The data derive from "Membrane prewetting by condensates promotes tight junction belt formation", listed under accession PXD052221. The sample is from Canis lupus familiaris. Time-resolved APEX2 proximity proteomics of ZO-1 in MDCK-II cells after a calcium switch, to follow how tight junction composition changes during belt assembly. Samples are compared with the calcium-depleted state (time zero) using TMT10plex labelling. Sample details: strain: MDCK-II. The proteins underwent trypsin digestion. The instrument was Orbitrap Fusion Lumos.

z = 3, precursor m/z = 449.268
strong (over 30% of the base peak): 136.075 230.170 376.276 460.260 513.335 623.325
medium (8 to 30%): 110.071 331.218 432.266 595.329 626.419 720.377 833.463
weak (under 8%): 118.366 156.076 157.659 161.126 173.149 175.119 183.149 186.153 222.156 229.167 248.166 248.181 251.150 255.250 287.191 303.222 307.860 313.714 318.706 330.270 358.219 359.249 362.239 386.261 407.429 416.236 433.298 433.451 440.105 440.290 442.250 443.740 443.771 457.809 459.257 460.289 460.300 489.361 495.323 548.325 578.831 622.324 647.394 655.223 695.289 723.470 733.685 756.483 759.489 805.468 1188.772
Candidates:
- (tmt)-TEYPLHK(tmt) - 0.99
Calculated mass: 1344.7807 Da | Order not shown by the fragments: none
Explained peaks: 110.07 imm. H, 136.08 imm. Y, 230.17 intact tag, 251.15 internal LH, 303.22 a1, 313.71 y3++, 331.22 b1, 359.25 y1-NH3, 362.24 y4++, 376.28 y1, 432.27 a2, 442.25 b2-H2O, 443.77 y5++, 460.26 b2, 495.32 y2-H2O, 513.34 y2, 595.33 a3, 623.33 b3, 626.42 y3, 720.38 b4, 723.47 y4, 805.47 a5, 833.46 b5